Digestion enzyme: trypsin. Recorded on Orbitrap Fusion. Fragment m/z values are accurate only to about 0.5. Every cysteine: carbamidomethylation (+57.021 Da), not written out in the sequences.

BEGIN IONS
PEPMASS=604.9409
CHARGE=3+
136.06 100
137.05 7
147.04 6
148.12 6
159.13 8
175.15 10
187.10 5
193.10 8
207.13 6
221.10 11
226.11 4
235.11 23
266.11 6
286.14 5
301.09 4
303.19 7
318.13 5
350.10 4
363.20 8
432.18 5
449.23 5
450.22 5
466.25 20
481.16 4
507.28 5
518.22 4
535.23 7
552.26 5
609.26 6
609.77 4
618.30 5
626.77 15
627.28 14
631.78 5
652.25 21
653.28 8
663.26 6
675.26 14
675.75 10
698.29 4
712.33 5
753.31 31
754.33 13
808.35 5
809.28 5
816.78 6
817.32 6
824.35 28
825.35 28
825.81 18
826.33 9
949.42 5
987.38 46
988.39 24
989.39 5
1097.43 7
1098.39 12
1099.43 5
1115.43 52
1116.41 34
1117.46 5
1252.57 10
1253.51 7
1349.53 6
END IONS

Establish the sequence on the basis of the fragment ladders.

Neutral precursor mass: 1811.801 Da, from m/z 604.9409 at charge 3+.

The y ions, taken from the C-terminus, build up from water plus a proton (19.018):
y1 175.15: +156.13 = R
y2 303.19: +128.04 = K/Q
y3 466.25: +163.06 = Y
y4 652.25: +186.00 = W
y5 753.31: +101.06 = T
y6 824.35: +71.04 = A
y7 987.38: +163.03 = Y
y8 1115.43: +128.05 = K/Q
y9 1252.57: +137.14 = H
y10 1349.53: +96.96 = P
Gap from the last y ion to MH+: 463.28 = residues not identified by this step

b ladder from the N-terminus, baseline proton = 1.007:
b2 221.10: +220.09 = a gap (could be G + Y, in either order)
b3 350.10: +129.00 = E
b(n) 698.29: +348.19 = residues not identified by this step
b(n) 989.39: +291.10 = a gap (could be C(+57.02) + M, or K/Q + Y, in either order)

Given the precursor mass, the b ion at 350.10 and the y ion at 1349.53 break bonds that are 114.19 apart: N

That gives [220.09]ENPH(K/Q)YATWY(K/Q)R; these steps do not settle the rest.

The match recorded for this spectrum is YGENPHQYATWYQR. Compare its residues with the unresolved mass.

220.09: YG, 220.085 by calculation
The whole peptide comes to 1811.802 Da, against 1811.801 measured.

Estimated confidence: firm, 99%
Ions assigned:
imm Y	136.06
y8	1115.43
y7	987.38
y8 13C	1116.41
y5	753.31
y13^2	825.35
y6	824.35
y7 13C	988.39
y4	652.25
y3	466.25
y9^2	626.77
y10^2	675.26
y5 13C	754.33
y8-NH3	1098.39
b2	221.10
y1	175.15
y9	1252.57
y4 13C	653.28
a2	193.10
imm W	159.13
y2	303.19
y9 13C	1253.51
y10	1349.53
y3-NH3	449.23
y2-NH3	286.14
b7-NH3	809.28
b7-H2O	808.35
b8	989.39
y8-NH3 13C	1099.43
b3	350.10
b6	698.29